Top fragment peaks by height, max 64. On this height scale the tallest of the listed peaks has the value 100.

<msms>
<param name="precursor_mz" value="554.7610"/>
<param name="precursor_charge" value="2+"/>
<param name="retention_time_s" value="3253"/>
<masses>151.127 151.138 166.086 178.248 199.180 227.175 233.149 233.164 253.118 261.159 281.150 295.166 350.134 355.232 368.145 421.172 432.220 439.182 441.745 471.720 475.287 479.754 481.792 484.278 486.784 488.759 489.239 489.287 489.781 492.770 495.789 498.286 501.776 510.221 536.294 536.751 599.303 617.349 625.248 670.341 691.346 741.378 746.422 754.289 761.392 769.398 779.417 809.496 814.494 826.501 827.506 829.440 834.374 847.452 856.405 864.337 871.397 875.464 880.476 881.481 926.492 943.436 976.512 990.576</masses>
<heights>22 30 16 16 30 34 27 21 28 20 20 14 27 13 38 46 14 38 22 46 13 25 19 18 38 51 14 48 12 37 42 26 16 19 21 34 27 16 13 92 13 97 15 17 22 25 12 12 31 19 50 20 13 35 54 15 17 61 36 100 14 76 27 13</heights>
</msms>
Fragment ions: 166.086 (y1), 253.118 (y2), 368.145 (y3), 439.182 (y4), 510.221 (y5), 625.248 (y6), 754.289 (y7), 227.175 (b2), 355.232 (b3), 484.278 (b4), 599.303 (b5), 670.341 (b6), 741.378 (b7), 856.405 (b8), 943.436 (b9), 350.134 (y3-H2O), 421.172 (y4-H2O), 864.337 (y8-H2O), 199.180 (a2)
Best hit: ILQEDAADSF, probability 0.99
Mods: none; Chemical formula: C48H73N11O19; Mass error: -0.9 ppm; Intensity explained: 37%; Backbone bonds with an ion: 8 of 9; From protein: Unconventional myosin-If (MYO1F, O00160); Residues: 833-842; Species: Homo sapiens; Order taken from the database: none
Apparently also in the isolation window: FLIRESETL (2+, m/z 554.31): 233.149 (y2), 261.159 (b2), 746.422 (b6), 847.452 (y7), 875.464 (b7), 976.512 (b8)

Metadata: The sample under study is from Homo sapiens. Sample conditions: material: CD34-enriched hematopoietic progenitor cells from mobilized blood; clinical group: benign (no hematological malignancy); extract: HLA class I peptides (W6/32 immunoaffinity); method: nano-LC-MS/MS, Orbitrap Fusion Lumos, CID, positive. The samples were not digested with a protease. Fragmentation method: CID.